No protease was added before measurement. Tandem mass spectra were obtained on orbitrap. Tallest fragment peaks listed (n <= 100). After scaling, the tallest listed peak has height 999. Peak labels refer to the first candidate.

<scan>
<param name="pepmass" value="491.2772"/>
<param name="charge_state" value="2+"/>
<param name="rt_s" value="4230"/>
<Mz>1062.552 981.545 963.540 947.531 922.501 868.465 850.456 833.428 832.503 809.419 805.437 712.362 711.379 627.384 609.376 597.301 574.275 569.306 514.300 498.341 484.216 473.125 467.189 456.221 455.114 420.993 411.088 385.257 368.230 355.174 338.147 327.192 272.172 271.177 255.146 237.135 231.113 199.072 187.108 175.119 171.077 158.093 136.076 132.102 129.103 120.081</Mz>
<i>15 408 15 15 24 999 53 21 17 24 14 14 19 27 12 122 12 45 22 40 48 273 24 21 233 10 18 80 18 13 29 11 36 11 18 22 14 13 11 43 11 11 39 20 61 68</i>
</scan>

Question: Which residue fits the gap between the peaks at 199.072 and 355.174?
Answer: The residue mass of arginine (R) is 156.101, which matches the gap of 156.102.

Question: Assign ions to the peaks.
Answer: 132.102 = y1 +I; 385.257 = y3 +PR; 498.341 = y4 +L; 627.384 = y5 +E; 199.072 = b2 +(-17.03)-QS; 355.174 = b3 +R; 484.216 = b4 +E; 597.301 = b5 +L; 850.456 = b7 +PR; 271.177 = y2-NH3; 368.230 = y3-NH3; 609.376 = y5-H2O; 338.147 = b3-NH3; 467.189 = b4-NH3; 833.428 = b7-NH3; 171.077 = a2; 456.221 = a4; 569.306 = a5; 981.545 = p

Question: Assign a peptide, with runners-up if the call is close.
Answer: (-17.03)-QSRELPRI
How sure: 99%

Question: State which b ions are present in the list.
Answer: b2, b3, b4, b5 and b7.

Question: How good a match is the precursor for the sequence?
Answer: Error -0.5 ppm vs. calculated m/z 491.2774.

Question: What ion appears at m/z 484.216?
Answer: m/z 484.216 represents b4, namely the first 4 residues (QSRE), charge 1+.